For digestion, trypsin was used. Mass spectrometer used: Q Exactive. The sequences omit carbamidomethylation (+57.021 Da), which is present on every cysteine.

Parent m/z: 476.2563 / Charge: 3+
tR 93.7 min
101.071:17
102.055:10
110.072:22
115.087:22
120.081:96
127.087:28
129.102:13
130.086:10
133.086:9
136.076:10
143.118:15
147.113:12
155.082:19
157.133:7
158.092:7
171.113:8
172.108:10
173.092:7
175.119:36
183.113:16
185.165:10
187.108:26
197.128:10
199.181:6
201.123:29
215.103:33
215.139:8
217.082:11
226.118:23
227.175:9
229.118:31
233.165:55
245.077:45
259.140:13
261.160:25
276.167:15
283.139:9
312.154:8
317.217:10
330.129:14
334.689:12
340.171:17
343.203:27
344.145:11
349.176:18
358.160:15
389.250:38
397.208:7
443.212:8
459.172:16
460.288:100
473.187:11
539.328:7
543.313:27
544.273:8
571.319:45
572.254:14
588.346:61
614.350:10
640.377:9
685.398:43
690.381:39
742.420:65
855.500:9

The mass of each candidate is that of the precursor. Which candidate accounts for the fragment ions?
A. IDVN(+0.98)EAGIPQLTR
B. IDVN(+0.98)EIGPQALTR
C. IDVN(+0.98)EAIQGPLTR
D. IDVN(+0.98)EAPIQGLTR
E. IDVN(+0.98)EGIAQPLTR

B, peptide IDVN(+0.98)EIGPQALTR. b and y ions matched to peaks: 8 for A, 12 for B, 7 for C, 7 for D and 10 for E.

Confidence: 98%
Ion assignments:
ion	m/z
immonium Q	101.071
immonium E	102.055
internal GP-CO	127.087
internal IG-CO	143.118
internal GP	155.082
y1-NH3+	158.092
internal IG	171.113
y1+	175.119
internal DV-CO	187.108
internal LT-H2O	197.128
a2+	201.123
internal DV	215.103
internal LT	215.139
internal N(+0.98)E-CO	217.082
internal PQ	226.118
b2+	229.118
internal N(+0.98)E	245.077
y2-NH3+	259.140
y2+	276.167
internal GPQ	283.139
internal DVN(+0.98)	330.129
y6-NH3++	334.689
y6++	343.203
internal VN(+0.98)E	344.145
internal N(+0.98)EI	358.160
y3+	389.250
internal EIGP	397.208
b4+	443.212
internal DVN(+0.98)E	459.172
y4+	460.288
y5-NH3+	571.319
b5+	572.254
y5+	588.346
y6+	685.398
y7+	742.420
y8+	855.500